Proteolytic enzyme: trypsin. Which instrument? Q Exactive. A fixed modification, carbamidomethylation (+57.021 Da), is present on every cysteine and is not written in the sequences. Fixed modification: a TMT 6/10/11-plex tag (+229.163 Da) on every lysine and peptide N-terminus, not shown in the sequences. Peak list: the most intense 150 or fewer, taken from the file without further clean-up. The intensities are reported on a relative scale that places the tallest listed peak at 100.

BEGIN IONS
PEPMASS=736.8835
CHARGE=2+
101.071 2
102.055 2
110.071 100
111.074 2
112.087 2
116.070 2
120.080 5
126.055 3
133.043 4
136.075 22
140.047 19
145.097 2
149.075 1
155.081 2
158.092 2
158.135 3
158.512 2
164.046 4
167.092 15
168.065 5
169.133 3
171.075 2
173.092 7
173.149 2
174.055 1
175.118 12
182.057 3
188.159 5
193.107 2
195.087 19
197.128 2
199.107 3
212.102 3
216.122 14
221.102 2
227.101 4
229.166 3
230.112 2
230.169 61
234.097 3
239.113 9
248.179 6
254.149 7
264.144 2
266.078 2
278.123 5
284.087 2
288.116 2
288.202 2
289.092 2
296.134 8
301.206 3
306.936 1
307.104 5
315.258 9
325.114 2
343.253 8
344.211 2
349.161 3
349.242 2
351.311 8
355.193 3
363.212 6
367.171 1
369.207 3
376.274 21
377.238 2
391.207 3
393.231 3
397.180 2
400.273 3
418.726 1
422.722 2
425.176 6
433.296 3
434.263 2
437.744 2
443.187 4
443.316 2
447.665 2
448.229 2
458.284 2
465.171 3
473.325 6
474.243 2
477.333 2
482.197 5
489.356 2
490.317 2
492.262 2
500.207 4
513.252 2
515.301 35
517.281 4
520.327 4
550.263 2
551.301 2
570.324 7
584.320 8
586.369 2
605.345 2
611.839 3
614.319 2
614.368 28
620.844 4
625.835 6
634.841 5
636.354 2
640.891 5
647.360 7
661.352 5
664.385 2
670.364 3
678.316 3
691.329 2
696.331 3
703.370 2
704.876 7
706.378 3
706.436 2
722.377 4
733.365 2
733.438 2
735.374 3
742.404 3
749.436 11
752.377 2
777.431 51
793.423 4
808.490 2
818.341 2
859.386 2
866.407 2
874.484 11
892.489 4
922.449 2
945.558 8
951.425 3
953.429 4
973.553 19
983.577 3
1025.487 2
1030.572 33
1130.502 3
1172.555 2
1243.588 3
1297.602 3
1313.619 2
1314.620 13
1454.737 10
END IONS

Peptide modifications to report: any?
No modification to report.

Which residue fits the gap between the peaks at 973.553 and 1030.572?
The gap is 57.019, which matches glycine (G), residue mass 57.021.

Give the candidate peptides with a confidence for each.
IGDVYPVGHTAD
Probability correct: 99%

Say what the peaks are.
ion	m/z
Imm-H	110.071
Imm-H isotope	111.074
Imm-Y	136.075
internal-TA-CO	145.097
internal-TA-H2O	155.081
internal-GH-CO	167.092
internal-PV-CO	169.133
internal-TA	173.092
internal-GH	195.087
internal-PV	197.128
internal-HT-H2O	221.102
intact tag	230.169
internal-HT	239.113
internal-PVG	254.149
internal-GHT-H2O	278.123
y3-H2O	288.116
internal-GHT	296.134
a1	315.258
b1	343.253
internal-GHTA	367.171
internal-PVGH	391.207
b2	400.273
y4-H2O	425.176
y4	443.187
y5-H2O	482.197
y5	500.207
b3	515.301
b9 2+	584.320
a4	586.369
b4	614.368
b10-H2O 2+	625.835
b10 2+	634.841
b11-H2O 2+	661.352
b11 2+	670.364
y7-H2O	678.316
y7	696.331
a5	749.436
b5	777.431
y8	859.386
b6	874.484
a7	945.558
b7	973.553
b8	1030.572
y11	1130.502